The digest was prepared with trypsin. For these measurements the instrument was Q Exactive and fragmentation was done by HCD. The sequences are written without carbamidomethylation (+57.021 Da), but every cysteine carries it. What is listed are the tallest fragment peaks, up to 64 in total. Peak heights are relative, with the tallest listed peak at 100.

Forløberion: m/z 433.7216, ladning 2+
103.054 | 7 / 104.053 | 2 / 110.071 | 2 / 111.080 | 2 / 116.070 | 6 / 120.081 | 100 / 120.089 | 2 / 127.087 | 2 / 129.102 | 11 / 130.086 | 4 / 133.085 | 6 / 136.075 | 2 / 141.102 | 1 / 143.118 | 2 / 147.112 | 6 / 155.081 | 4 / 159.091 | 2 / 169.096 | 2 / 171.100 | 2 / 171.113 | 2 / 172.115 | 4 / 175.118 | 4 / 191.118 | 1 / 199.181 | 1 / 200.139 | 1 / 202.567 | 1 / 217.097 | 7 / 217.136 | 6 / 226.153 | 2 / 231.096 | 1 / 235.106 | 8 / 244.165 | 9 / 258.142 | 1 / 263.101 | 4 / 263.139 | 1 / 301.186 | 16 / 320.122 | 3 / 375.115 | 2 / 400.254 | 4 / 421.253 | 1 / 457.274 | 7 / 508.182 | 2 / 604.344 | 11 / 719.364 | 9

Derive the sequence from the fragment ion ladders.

The neutral mass calculated from the precursor m/z 433.7216 and charge 2+ is 865.429 Da.

y series from the C-terminal end, starting value H2O + H+ (19.018):
y1 147.112: +128.094 = K
y2 244.165: +97.053 = P
y3 301.186: +57.021 = G
y4 400.254: +99.068 = V
y5 457.274: +57.020 = G
y6 604.344: +147.070 = F
y7 719.364: +115.020 = D
Beyond the last y ion, up to the whole peptide (MH+): 147.07 = F

Match: FDFGVGPK, calculated mass 865.433 Da.

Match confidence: 99%
Peak annotations:
120.081,imm. F
301.186,y3
604.344,y6
129.102,y1-H2O
244.165,y2
719.364,y7
235.106,a2
457.274,y5
147.112,y1
155.081,GP internal
263.101,b2
130.086,y1-NH3
400.254,y4
320.122,DFG internal
127.087,GP-CO internal
226.153,y2-H2O